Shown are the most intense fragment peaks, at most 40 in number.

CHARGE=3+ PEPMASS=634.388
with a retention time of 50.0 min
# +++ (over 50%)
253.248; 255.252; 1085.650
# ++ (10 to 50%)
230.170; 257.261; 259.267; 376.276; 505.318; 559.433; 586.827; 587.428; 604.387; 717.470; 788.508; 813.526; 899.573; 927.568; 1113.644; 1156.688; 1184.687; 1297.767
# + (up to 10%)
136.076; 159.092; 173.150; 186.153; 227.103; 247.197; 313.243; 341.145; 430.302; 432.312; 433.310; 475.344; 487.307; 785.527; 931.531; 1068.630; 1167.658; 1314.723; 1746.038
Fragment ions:
376.276	y1+ +K(tmt)
505.318	y2+ +E
604.387	y3+ +V
717.470	y4+ +L
788.508	y5+ +A
1314.723	y9+
587.428	b1+ +(tmt)-K(tmt)
813.526	b3+ +PE
927.568	b4+ +N
1113.644	b5+ +W
1184.687	b6+ +A
1297.767	b7+ +L
487.307	y2-H2O+
1167.658	b6-NH3+
559.433	a1+
785.527	a3+
899.573	a4+
1085.650	a5+
1156.688	a6+
227.103	internal PE
341.145	internal PEN
159.092	W immonium
230.170	tag ion
Call: (tmt)-K(tmt)PENWALVEK(tmt)
Match confidence: 0.99
Modifications: a TMT 6/10/11-plex tag on the N-terminus, a TMT 6/10/11-plex tag on K1 and a TMT 6/10/11-plex tag on K10; Chemical formula: C80[13C]12H148N17[15N]3O22; Calculated mass: 1900.1391 Da; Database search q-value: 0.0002; Species: Pisum sativum; Observed mass: 1900.142 Da; Residues the ladder does not order: P2-E3

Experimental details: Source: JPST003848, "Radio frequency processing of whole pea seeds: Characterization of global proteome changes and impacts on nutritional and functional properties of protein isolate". The material is from Lathyrus oleraceus subsp. oleraceus. Sample details: material: seed protein isolate. Protease: trypsin. MS/MS acquired on Q Exactive.